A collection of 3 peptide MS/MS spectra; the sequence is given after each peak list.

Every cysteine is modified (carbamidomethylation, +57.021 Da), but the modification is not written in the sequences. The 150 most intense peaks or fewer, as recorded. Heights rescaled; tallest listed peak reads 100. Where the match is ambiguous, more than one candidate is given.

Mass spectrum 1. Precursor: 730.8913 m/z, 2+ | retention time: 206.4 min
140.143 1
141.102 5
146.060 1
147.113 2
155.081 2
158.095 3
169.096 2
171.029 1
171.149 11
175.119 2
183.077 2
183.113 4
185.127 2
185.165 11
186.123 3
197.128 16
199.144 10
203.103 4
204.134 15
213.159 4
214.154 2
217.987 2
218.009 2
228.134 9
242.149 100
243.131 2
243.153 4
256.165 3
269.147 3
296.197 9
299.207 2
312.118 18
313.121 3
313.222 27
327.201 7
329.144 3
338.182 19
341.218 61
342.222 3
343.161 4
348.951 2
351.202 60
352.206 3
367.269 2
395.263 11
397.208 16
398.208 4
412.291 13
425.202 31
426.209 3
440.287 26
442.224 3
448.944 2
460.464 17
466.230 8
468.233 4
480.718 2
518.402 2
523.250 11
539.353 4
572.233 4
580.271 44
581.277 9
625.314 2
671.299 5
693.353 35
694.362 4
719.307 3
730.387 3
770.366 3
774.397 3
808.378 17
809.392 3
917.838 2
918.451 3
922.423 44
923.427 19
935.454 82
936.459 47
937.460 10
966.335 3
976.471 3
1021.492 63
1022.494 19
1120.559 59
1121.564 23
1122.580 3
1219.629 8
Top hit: GALVVVNDLGGDFKG, probability 99%
PTMs: none | Calculated mass: 1459.7671 Da | Precursor error: +0.7 ppm | Protein: Peroxisomal multifunctional enzyme type 2 (HSD17B4, P51659) | Neutral mass: 1459.768 Da
What each peak is: {"204.134": "y2 +KG", "351.202": "y3 +F", "466.230": "y4 +D", "523.250": "y5 +G", "580.271": "y6 +G", "693.353": "y7 +L", "808.378": "y8 +D", "922.423": "y9 +N", "1021.492": "y10 +V", "1120.559": "y11 +V", "1219.629": "y12 +V", "242.149": "b3 +GAL", "341.218": "b4 +V", "440.287": "b5 +V", "539.353": "b6 +V", "186.123": "y2-H2O", "214.154": "a3", "313.222": "a4", "412.291": "a5", "171.149": "int(VV-CO)", "185.127": "int(AL)", "185.165": "int(LV-CO)", "199.144": "int(VV)", "213.159": "int(LV)", "228.134": "int(LGG)", "329.144": "int(VND)", "343.161": "int(NDL)", "243.153": "b3 iso1", "342.222": "b4 iso1", "352.206": "y3 iso1", "581.277": "y6 iso1", "694.362": "y7 iso1", "923.427": "y9 iso1", "1022.494": "y10 iso1", "1121.564": "y11 iso1"}

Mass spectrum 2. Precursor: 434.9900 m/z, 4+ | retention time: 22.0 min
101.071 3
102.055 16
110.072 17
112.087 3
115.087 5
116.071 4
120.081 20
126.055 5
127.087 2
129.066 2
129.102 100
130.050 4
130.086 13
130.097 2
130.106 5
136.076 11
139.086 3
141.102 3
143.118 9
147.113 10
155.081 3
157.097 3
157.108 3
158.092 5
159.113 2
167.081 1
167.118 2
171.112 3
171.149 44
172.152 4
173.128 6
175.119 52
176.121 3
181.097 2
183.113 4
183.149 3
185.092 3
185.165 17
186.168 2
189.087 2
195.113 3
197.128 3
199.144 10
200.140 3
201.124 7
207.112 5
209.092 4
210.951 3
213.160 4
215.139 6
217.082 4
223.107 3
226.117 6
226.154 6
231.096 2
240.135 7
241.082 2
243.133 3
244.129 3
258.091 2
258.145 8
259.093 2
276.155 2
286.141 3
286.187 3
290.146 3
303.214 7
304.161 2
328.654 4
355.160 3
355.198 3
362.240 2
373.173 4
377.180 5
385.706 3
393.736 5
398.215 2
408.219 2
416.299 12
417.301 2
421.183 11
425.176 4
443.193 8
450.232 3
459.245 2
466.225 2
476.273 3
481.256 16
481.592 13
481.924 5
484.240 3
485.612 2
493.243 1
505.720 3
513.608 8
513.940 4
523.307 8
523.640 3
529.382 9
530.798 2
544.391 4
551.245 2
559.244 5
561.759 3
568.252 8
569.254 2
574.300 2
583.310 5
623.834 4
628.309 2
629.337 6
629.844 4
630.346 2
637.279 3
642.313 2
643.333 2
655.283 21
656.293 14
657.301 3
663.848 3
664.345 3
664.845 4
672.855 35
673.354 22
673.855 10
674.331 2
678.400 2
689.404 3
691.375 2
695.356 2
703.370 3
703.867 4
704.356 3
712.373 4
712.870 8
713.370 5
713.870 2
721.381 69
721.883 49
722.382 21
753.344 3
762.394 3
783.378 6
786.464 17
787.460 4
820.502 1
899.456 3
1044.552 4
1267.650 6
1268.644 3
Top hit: VVPPSGREEPCLLKR, probability 90%
PTMs: only the fixed ones | Calculated mass: 1735.9403 Da | Precursor error: -5.4 ppm | Protein: Filamin-A (FLNA, P21333) | Neutral mass: 1735.931 Da
What each peak is: {"175.119": "y1 +R", "303.214": "y2 +K", "416.299": "y3 +L", "529.382": "y4 +L", "786.464": "y6 +PC", "393.736": "y6++", "1044.552": "y8 +EE", "629.337": "y10++ +GR", "672.855": "y11++ +S", "721.381": "y12++ +P", "481.256": "y12+++", "513.608": "y13+++ +P", "199.144": "b2 +VV", "157.108": "y1-H2O", "158.092": "y1-NH3", "286.187": "y2-NH3", "200.140": "y3-NH3++", "663.848": "y11-H2O++", "712.373": "y12-H2O++", "712.870": "y12-NH3++", "171.149": "a2", "398.215": "int(PSGR)", "102.055": "immonium E", "112.087": "immonium R-NH3", "172.152": "a2 iso1", "176.121": "y1 iso1", "417.301": "y3 iso1", "481.592": "y12+++ iso1", "481.924": "y12+++ iso2", "513.940": "y13+++ iso1", "629.844": "y10++ iso1", "630.346": "y10++ iso2", "664.345": "y11-H2O++ iso1", "664.845": "y11-H2O++ iso2", "673.354": "y11++ iso1", "673.855": "y11++ iso2", "713.370": "y12-NH3++ iso1", "713.870": "y12-NH3++ iso2", "721.883": "y12++ iso1", "722.382": "y12++ iso2"}

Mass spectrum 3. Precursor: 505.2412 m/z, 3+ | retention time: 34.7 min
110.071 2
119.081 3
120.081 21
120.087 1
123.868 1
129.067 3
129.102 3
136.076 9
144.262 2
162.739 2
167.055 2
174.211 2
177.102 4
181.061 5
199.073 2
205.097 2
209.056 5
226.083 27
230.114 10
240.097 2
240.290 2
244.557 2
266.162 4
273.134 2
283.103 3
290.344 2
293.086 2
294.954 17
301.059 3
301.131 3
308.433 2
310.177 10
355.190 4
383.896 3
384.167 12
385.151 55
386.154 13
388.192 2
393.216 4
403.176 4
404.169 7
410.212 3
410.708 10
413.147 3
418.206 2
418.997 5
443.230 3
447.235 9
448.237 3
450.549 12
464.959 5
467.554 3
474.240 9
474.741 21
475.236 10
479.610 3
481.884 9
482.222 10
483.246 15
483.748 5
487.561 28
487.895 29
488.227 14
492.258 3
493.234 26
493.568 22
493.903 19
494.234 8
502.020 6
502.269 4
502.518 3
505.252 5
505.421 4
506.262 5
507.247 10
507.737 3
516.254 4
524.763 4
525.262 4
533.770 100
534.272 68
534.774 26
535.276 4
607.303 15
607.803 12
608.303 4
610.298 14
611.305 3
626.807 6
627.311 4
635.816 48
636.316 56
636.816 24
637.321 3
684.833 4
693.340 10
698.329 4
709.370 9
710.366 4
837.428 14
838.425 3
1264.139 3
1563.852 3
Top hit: ENGFTQQVYHKY, probability 99%
PTMs: none | Calculated mass: 1512.6997 Da | Precursor error: +1.3 ppm | Protein: La-related protein 1B (LARP1B, Q659C4) | Neutral mass: 1512.702 Da
What each peak is: {"310.177": "y2 +KY", "447.235": "y3 +H", "610.298": "y4 +Y", "709.370": "y5 +V", "355.190": "y5++", "837.428": "y6 +Q", "483.246": "y7++ +Q", "533.770": "y8++ +T", "607.303": "y9++ +F", "635.816": "y10++ +G", "410.708": "y6-NH3++", "524.763": "y8-H2O++", "626.807": "y10-H2O++", "226.083": "b2-H2O", "283.103": "b3-H2O", "177.102": "int(GF-CO)", "205.097": "int(GF)", "230.114": "int(TQ)", "266.162": "int(HK)", "273.134": "int(YH-CO)", "301.131": "int(YH)", "110.071": "immonium H", "120.081": "immonium F", "136.076": "immonium Y", "448.237": "y3 iso1", "483.748": "y7++ iso1", "525.262": "y8-H2O++ iso1", "534.272": "y8++ iso1", "534.774": "y8++ iso2", "535.276": "y8++ iso3", "607.803": "y9++ iso1", "608.303": "y9++ iso2", "611.305": "y4 iso1", "627.311": "y10-H2O++ iso1", "636.316": "y10++ iso1", "636.816": "y10++ iso2", "637.321": "y10++ iso3", "838.425": "y6 iso1"}

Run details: Taxon: Homo sapiens. Fragmentation was carried out by HCD.